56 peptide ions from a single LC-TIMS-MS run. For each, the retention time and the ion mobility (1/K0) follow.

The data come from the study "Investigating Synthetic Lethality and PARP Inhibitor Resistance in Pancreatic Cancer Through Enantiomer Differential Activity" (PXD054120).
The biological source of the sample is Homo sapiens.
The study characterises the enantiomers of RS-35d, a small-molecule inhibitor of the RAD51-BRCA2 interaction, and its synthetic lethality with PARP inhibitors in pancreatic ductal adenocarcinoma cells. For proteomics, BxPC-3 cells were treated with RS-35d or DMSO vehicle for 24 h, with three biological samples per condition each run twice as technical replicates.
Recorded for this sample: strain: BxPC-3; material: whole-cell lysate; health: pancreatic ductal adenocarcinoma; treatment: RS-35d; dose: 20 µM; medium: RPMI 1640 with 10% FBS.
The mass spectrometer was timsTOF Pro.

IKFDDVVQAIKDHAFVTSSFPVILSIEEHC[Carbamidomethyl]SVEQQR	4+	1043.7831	56.7	1.201
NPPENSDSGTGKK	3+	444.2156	6.4	0.736
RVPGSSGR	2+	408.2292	6.0	0.781
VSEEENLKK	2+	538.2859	7.8	0.858
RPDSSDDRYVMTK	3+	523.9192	15.0	0.812
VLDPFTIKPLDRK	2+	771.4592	34.1	1.048
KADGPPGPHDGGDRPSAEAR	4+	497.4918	12.1	0.844
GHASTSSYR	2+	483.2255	6.4	0.810
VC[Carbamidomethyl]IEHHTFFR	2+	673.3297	22.4	0.993
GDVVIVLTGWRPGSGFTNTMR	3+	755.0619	59.2	0.945
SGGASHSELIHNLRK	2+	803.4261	14.1	1.078
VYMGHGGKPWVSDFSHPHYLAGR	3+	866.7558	28.7	1.066
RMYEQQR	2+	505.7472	7.3	0.827
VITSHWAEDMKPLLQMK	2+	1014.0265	38.9	1.242
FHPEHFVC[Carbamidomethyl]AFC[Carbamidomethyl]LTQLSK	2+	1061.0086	39.1	1.225
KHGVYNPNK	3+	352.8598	6.4	0.694
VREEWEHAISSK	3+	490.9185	19.4	0.790
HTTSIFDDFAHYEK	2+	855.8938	34.6	1.123
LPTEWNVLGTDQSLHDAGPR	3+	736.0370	38.9	1.005
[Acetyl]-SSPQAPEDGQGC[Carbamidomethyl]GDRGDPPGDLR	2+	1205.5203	24.1	1.205
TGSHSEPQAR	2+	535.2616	6.1	0.831
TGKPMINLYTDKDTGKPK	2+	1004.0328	19.4	1.155
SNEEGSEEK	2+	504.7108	6.3	0.815
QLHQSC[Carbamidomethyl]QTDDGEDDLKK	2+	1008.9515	13.5	1.160
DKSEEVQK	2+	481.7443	6.7	0.789
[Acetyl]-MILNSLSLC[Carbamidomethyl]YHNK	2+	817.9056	47.8	1.135
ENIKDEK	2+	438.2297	7.1	0.801
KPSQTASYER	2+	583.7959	10.5	0.884
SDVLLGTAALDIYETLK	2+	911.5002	57.4	1.248
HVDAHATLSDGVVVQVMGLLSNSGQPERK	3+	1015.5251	46.9	1.222
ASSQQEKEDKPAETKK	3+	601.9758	5.0	0.846
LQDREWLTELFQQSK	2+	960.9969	44.7	1.155
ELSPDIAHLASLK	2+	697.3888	36.6	1.014
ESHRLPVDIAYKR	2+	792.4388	21.5	1.071
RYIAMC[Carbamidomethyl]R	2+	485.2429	14.8	0.834
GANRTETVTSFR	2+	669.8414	17.0	0.965
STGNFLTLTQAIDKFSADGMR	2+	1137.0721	50.1	1.315
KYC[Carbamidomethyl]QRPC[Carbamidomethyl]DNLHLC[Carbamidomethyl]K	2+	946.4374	16.2	1.100
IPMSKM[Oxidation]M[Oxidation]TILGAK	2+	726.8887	35.9	1.037
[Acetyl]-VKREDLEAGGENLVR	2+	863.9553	26.5	1.124
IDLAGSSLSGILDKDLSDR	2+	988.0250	45.1	1.229
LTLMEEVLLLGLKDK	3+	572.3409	54.8	0.872
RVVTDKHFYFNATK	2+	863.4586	28.9	1.113
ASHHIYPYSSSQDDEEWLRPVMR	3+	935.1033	33.2	1.039
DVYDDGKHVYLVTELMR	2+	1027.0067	40.8	1.200
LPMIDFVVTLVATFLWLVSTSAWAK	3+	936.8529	59.1	1.174
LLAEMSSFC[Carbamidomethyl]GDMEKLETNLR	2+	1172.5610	48.3	1.301
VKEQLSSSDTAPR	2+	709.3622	14.5	0.981
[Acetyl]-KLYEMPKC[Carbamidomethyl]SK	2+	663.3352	15.4	0.955
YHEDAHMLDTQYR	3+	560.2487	21.1	0.825
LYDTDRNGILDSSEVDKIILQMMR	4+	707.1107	55.8	0.945
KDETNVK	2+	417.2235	4.7	0.762
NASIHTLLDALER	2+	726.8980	42.0	1.027
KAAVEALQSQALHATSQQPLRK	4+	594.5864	25.1	0.869
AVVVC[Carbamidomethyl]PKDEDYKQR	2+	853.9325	14.1	1.070
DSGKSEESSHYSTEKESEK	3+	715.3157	7.4	0.908